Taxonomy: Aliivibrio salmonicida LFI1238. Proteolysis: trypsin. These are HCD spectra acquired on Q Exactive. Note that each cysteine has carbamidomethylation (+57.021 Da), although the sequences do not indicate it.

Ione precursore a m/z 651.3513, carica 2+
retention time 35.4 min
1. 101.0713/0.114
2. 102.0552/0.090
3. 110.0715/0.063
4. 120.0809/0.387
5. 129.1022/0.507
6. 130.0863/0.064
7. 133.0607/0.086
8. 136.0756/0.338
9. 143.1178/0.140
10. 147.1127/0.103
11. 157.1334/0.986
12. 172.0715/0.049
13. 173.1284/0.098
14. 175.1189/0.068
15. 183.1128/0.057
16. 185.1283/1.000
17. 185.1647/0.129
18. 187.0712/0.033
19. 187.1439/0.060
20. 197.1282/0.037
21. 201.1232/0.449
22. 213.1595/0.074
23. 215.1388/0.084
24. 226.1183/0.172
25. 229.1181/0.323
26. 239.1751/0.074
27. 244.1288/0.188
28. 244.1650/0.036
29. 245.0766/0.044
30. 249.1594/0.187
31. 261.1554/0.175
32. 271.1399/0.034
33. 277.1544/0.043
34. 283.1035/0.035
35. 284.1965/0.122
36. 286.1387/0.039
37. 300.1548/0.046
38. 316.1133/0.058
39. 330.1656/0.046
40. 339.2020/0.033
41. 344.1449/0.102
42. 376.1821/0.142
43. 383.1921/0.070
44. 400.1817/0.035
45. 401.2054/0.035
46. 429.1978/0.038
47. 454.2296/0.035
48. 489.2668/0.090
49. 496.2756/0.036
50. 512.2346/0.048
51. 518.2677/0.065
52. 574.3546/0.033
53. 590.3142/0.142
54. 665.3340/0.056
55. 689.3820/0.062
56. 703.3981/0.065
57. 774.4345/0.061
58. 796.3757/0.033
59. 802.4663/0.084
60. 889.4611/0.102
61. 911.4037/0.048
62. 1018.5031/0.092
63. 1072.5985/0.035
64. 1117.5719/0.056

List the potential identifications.
1. ALVEDALTLDKN (firm, 99%)

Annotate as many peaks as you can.
y1 at 133.0607; y2 at 261.1554; y3 at 376.1821; y4 at 489.2668; y5 at 590.3142; y6 at 703.3981; y7 at 774.4345; y8 at 889.4611; y9 at 1018.5031; y10 at 1117.5719; b2 at 185.1283; b3 at 284.1965; y2-NH3 at 244.1288; a2 at 157.1334; internal LV-CO at 185.1647; internal DA at 187.0712; internal LT-CO at 187.1439; internal LT-H2O at 197.1282; internal LV at 213.1595; internal LT at 215.1388; internal ED at 245.0766; internal DAL at 300.1548; internal EDA at 316.1133; internal TLD at 330.1656; internal VED at 344.1449; internal DALT at 401.2054; internal EDAL at 429.1978; imm. E at 102.0552
Likely co-fragmented peptide: VEGNVIDLNSLK, 2+, precursor 650.86. Ions: y1 at 147.1127; b2 at 229.1181; b3 at 286.1387; b4 at 400.1817; y5 at 574.3546; y6 at 689.3820; y7 at 802.4663; y10 at 1072.5985